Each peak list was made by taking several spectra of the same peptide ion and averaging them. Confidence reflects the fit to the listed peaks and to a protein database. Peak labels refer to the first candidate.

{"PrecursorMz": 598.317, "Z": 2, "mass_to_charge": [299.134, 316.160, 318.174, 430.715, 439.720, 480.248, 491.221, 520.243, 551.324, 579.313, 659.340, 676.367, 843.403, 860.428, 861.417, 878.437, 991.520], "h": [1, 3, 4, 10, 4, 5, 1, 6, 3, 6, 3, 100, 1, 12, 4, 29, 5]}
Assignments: 480.248 y4, 579.313 y5 +V, 676.367 y6 +P, 878.437 y7 +W[Oxidation], 439.720 y7(2+), 991.520 y8 +I, 318.174 b3 +GFI, 520.243 b4 +W[Oxidation], 659.340 y6-17, 861.417 y7-17, 316.160 int(IW[Oxidation])
Candidates:
1. GFIW[Oxidation]PVAAYR (prob. 0.99)
Modifications: oxidation on W4; Elemental formula: C59H82N14O13; Monoisotopic mass: 1194.6186 Da; Bond coverage: 5 of 9

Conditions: The sample was prepared from Zea mays. For these spectra the fragmentation method was CID.